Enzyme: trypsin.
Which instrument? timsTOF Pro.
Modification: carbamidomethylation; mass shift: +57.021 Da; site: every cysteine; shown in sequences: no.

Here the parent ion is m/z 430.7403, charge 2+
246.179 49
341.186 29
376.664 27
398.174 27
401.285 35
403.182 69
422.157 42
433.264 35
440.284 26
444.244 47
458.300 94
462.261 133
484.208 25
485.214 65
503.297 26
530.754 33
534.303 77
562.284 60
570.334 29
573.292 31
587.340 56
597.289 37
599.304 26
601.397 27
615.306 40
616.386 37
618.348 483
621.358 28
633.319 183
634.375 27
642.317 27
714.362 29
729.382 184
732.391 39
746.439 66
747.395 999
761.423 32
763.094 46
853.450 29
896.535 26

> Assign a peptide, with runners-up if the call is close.
IEGVTDVK
ID confidence: high

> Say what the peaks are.
747.395  y7
618.348  y6
729.382  y7-H2O
462.261  y4
246.179  y2
444.244  y4-H2O
615.306  b6
597.289  b6-H2O
714.362  b7

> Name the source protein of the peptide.
Copper transport protein ATOX1 (AM587_10010422, W2GME6), residues 27 to 34.

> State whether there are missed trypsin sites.
No missed sites.

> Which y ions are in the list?
y2, y4, y6 and y7.

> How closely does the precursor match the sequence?
Calculated m/z 430.7398 implies an error of +1.1 ppm.